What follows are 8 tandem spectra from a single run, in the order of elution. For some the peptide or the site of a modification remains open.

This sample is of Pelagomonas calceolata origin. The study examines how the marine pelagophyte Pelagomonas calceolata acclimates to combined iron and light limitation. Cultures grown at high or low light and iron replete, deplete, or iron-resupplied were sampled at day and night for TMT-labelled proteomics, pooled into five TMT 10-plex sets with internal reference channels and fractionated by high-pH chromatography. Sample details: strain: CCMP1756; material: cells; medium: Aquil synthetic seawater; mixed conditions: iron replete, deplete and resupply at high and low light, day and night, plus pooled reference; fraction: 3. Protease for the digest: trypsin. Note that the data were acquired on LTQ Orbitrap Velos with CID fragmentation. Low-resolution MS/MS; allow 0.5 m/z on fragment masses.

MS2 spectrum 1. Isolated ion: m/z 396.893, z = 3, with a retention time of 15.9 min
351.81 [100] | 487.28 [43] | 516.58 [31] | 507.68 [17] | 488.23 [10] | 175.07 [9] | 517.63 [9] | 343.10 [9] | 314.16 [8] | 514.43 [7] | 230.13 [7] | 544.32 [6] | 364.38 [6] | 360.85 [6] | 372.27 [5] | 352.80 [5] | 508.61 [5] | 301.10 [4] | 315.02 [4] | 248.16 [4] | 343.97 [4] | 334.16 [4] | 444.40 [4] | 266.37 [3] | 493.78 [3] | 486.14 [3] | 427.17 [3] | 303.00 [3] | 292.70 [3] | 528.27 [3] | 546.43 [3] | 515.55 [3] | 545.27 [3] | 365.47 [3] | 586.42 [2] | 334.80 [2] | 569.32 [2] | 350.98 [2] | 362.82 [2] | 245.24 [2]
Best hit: (tmt)-AADGNSLRR (confidence 90%)
PTMs: a TMT 6/10/11-plex tag on the N-terminus
Matched peaks: 175.07 -> y_1 +R; 444.40 -> y_3 +LR; 351.81 -> y_6^2 +GNS; 372.27 -> b_2 +(tmt)-AA; 487.28 -> b_3 +D; 544.32 -> b_4 +G; 507.68 -> b_8^2; 314.16 -> y_2-NH3 or y_5-H2O^2; 343.10 -> y_6-NH3^2 or y_6-H2O^2; 488.23 -> b_3 isotope; 545.27 -> b_4 isotope

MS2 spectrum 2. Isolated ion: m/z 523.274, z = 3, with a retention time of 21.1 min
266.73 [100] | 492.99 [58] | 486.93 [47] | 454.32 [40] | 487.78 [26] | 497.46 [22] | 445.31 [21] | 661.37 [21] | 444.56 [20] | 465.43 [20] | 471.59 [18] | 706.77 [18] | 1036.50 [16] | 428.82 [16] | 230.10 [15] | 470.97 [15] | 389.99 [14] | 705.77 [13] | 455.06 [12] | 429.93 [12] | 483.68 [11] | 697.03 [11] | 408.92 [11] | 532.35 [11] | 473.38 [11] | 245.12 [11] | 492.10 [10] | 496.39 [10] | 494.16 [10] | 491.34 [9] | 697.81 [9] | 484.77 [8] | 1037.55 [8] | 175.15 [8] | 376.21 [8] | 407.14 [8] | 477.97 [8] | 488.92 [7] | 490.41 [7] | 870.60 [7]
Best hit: unidentified

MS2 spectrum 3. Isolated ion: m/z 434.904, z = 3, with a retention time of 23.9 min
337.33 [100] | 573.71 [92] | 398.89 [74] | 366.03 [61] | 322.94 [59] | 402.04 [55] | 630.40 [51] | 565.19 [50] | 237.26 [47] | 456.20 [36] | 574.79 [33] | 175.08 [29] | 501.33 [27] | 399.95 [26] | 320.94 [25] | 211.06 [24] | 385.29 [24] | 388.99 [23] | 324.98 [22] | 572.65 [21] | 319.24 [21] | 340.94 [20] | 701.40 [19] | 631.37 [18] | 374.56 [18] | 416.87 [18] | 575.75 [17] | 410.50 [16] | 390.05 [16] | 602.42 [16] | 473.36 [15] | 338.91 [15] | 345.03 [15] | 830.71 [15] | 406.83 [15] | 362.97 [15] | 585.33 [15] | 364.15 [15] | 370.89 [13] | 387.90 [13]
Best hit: (tmt)-AEAEAEAARR (confidence 85%)
PTMs: a TMT 6/10/11-plex tag on the N-terminus
Matched peaks: 175.08 -> y_1 +R; 473.36 -> y_4 +AAR; 237.26 -> y_4^2; 602.42 -> y_5 +E; 337.33 -> y_6^2 +A; 402.04 -> y_7^2 +E; 501.33 -> b_3 +(tmt)-AEA; 630.40 -> b_4 +E; 701.40 -> b_5 +A; 565.19 -> b_9^2; 385.29 -> y_3-NH3; 585.33 -> y_5-NH3; 406.83 -> b_6-H2O^2; 631.37 -> b_4 isotope

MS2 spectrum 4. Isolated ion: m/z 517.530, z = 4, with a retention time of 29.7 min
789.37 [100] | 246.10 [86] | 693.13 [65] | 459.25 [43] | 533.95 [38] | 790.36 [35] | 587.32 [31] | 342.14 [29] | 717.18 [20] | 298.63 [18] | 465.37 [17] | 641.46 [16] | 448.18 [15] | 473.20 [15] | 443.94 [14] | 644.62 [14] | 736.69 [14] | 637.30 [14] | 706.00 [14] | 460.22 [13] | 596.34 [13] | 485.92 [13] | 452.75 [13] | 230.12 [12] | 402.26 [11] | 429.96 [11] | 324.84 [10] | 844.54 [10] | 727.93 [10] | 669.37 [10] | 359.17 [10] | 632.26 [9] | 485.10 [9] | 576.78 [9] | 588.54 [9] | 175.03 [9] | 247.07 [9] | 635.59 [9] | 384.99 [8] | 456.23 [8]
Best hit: (tmt)-EVK(tmt)ADPNGDSHGNIR (confidence 99%)
PTMs: a TMT 6/10/11-plex tag on the N-terminus and a TMT 6/10/11-plex tag on K3
Matched peaks: 175.03 -> y_1 +R; 402.26 -> y_3 +NI; 459.25 -> y_4 +G; 596.34 -> y_5 +H; 485.10 -> y_9^2; 533.95 -> y_10^2 +P; 359.17 -> b_1 +(tmt)-E; 443.94 -> b_4^2 +VK(tmt)A; 635.59 -> b_8^2; 693.13 -> b_9^2 +D; 736.69 -> b_10^2 +S; 384.99 -> y_3-NH3; 230.12 -> y_4^2 or b_2^2; 460.22 -> y_4 isotope

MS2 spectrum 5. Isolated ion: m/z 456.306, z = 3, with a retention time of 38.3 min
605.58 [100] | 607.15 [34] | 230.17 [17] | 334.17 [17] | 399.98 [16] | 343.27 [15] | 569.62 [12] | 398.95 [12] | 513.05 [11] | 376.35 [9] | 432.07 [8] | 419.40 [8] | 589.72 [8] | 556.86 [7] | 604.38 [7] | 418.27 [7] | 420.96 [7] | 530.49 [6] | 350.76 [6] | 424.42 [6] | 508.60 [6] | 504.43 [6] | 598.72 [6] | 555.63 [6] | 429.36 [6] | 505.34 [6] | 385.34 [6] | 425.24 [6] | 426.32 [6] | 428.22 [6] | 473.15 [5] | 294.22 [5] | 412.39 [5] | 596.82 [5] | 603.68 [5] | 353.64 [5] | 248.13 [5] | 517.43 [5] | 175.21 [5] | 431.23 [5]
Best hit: not identified

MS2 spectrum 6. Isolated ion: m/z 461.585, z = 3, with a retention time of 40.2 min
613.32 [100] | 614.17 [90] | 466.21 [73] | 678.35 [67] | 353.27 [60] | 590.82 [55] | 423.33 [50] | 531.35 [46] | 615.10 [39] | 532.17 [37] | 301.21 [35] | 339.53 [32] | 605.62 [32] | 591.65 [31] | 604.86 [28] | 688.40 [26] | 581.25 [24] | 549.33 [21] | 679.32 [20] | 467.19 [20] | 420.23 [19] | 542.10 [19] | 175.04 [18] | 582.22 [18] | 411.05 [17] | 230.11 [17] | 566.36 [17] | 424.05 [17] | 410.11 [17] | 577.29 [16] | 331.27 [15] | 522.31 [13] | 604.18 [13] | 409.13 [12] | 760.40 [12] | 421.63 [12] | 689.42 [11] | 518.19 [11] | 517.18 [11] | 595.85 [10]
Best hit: (tmt)-AFTRPDGSFR (confidence 95%)
PTMs: a TMT 6/10/11-plex tag on the N-terminus
Protein's organism: Pelagomonas calceolata
Matched peaks: 175.04 -> y_1 +R; 409.13 -> y_3 +SF; 466.21 -> y_4 +G; 581.25 -> y_5 +D; 678.35 -> y_6 +P; 339.53 -> y_6^2; 542.10 -> y_9^2 +FTR; 301.21 -> b_1 +(tmt)-A; 549.33 -> b_3 +FT; 353.27 -> b_4^2 +R; 604.86 -> b_9^2; 688.40 -> b_4-NH3; 522.31 -> b_8-H2O^2; 595.85 -> b_9-H2O^2; 420.23 -> a_2; 531.35 -> b_8^2 or b_3-H2O; 467.19 -> y_4 isotope; 679.32 -> y_6 isotope; 689.42 -> b_4-NH3 isotope

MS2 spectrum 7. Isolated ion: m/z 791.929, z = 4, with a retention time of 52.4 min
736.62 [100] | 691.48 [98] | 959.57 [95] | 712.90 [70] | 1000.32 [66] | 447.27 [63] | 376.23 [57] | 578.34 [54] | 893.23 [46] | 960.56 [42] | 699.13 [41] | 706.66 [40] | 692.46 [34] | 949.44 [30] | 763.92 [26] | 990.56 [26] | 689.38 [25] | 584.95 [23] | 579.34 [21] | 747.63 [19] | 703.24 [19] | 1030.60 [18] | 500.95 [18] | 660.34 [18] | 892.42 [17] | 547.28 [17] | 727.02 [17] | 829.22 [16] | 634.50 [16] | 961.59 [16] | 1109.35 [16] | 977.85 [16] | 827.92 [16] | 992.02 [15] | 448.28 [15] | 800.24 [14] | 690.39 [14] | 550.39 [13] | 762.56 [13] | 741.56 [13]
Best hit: (tmt)-VK(tmt)AENPALDEEELTHAPDLEEK(tmt) (confidence 99%)
PTMs: a TMT 6/10/11-plex tag on the N-terminus, a TMT 6/10/11-plex tag on K2 and a TMT 6/10/11-plex tag on K22
Matched peaks: 376.23 -> y_1 +K(tmt); 634.50 -> y_3 +EE; 959.57 -> y_6 +PDL; 1030.60 -> y_7 +A; 691.48 -> y_10^2 +LTH; 500.95 -> b_5^2; 699.13 -> b_9^2; 827.92 -> b_11^2 +EE; 892.42 -> b_12^2 +E; 949.44 -> b_13^2 +L; 747.63 -> y_4 or y_11-NH3^2; 960.56 -> y_6 isotope

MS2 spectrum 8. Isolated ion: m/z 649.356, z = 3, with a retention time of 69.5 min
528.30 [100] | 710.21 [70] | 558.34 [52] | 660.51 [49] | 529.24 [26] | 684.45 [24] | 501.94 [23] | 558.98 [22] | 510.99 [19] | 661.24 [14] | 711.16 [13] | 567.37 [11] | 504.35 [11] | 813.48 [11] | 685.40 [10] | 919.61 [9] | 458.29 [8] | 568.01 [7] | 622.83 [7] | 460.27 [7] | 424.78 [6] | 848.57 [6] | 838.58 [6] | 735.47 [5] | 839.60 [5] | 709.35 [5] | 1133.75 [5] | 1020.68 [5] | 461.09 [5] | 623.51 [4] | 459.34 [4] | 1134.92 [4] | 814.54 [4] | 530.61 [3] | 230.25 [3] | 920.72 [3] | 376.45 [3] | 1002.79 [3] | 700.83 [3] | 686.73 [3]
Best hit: (tmt)-SFEAALATLEGVPQQR (confidence 90%)
PTMs: a TMT 6/10/11-plex tag on the N-terminus
Matched peaks: 528.30 -> y_4; 684.45 -> y_6 +GV; 813.48 -> y_7 +E; 735.47 -> b_5; 848.57 -> b_6 +L; 919.61 -> b_7 +A; 1020.68 -> b_8 +T; 510.99 -> b_8^2; 1133.75 -> b_9 +L; 567.37 -> b_9^2; 660.51 -> b_11^2 +EG; 710.21 -> b_12^2 +V; 501.94 -> b_8-H2O^2; 558.34 -> b_9-H2O^2; 622.83 -> b_10-H2O^2; 529.24 -> y_4 isotope; 685.40 -> y_6 isotope; 814.54 -> y_7 isotope; 920.72 -> b_7 isotope; 1134.92 -> b_9 isotope